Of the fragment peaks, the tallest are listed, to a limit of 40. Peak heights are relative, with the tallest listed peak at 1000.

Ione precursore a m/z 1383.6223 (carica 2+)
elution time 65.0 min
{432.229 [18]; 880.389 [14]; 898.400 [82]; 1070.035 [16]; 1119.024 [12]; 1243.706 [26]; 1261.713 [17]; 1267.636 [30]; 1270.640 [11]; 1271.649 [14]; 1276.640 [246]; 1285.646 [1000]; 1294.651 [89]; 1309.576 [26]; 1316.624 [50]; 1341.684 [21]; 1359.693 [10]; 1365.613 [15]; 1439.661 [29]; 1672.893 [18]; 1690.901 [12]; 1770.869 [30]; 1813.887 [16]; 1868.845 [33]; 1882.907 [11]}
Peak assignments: 1439.661 is y7, 1868.845 is y11, 432.229 is b2 +(tmt)-SD, 898.400 is b6, 1813.887 is b12, 1341.684 is y7-H3PO4, 1770.869 is y11-H3PO4, 1119.024 is y15-H3PO4²⁺, 880.389 is b6-H2O, 1309.576 is b10-H2O, 1882.907 is b13-H3PO4
Likeliest peptide: (tmt)-SDSTYDNSLDK(tmt)ES(ph)S(ph)NEK(tmt)
Match probability: 45%
Runners-up: (tmt)-SDSTYDNS(ph)LDK(tmt)ESS(ph)NEK(tmt) (35%); none of these (20%)
The fragments leave the site open.
Measured neutral mass: 2765.230 Da

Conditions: The sample under study is from Plasmodium falciparum 3D7. Experimental condition: strain: 3D7 DiCre PP7-HA:loxP; material: schizonts (saponin-lysed parasite pellet); medium: RPMI 1640 with Albumax II in human erythrocytes; extract: SMOAC phosphopeptide enrichment, basic reversed-phase fractionation; tmt channels: vehicle (DMSO) vs rapamycin-induced PP7 disruption, 5 each; fraction: fraction 4. The proteins had been digested by trypsin. Acquisition details: instrument Orbitrap Eclipse, fragmentation CID.